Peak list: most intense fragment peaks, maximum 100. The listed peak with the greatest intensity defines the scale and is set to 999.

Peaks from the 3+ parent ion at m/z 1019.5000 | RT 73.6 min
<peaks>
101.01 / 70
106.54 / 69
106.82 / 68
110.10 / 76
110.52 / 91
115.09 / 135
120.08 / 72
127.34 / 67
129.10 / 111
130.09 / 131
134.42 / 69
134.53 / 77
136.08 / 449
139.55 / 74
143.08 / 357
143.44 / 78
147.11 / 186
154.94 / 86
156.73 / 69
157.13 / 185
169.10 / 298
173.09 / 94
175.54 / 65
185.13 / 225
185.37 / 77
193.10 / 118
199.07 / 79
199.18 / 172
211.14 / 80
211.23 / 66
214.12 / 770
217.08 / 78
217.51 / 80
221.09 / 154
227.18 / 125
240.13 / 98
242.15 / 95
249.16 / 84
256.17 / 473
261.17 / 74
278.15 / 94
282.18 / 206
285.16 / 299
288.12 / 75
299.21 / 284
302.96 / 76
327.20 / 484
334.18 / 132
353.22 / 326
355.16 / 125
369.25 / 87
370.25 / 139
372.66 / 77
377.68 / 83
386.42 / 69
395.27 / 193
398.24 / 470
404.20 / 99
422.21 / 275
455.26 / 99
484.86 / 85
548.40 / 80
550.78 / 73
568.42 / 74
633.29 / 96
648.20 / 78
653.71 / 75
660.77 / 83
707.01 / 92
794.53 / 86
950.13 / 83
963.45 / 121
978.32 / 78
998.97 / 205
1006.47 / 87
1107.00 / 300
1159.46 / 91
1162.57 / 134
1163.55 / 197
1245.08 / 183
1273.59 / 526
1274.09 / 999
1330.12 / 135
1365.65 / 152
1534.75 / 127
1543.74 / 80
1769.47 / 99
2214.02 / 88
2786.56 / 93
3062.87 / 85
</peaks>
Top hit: AAALALGYLSEAEFDSWVRPEQMVGSMK
Posterior probability: 99%
Mods: none
Formula: C136H210N34O42S2
Theoretical neutral mass: 3055.4783 Da
Share of listed intensity explained: 64%
Protein's organism: Escherichia coli
Order not shown by the fragments: S10-E11, E13-D15, S16-V18, P20-V24, G25-S26
Peaks accounted for:
y1	147.11
y2	278.15
y4	422.21
y9	1006.47
y10	1162.57
y13	1534.75
y16 2+	963.45
y17 2+	998.97
y19 2+	1107.00
y20 2+	1163.55
y21 2+	1245.08
y22 2+	1273.59
y23 2+	1330.12
y24 2+	1365.65
b2	143.08
b3	214.12
b4	327.20
b5	398.24
y1-H2O	129.10
y1-NH3	130.09
y4-H2O	404.20
a2	115.09
a4	299.21
a5	370.25
internal-AL-CO	157.13
internal-AL	185.13
internal-GY-CO	193.10
internal-SE-H2O	199.07
internal-SE	217.08
internal-GY	221.09
internal-ALG	242.15
internal-AAL	256.17
internal-SEA	288.12
internal-LGY	334.18
internal-PEQ	355.16
internal-ALAL	369.25
Imm-F	120.08
Imm-Y	136.08
y22 2+ iso1	1274.09

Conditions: The sample was prepared from Escherichia coli. The study develops a neural network (xiRT) to predict chromatographic retention times of crosslinked peptides and uses them to rescore crosslink identifications. Data come from a DSS-crosslinked E. coli lysate separated by SEC, SCX, hSAX and reversed-phase chromatography, and from a crosslinked Fanconi anaemia monoubiquitin ligase complex separated by SCX and reversed phase. Sample details: strain: K-12 BW25113; material: cell lysate (soluble high molecular weight proteome); treatment: crosslinked with disuccinimidyl suberate; extract: SEC fractions pooled, SCX and hSAX fractionation; fraction: SCX 18, hSAX 10. The digesting enzyme was trypsin. Instrument of acquisition: Q Exactive.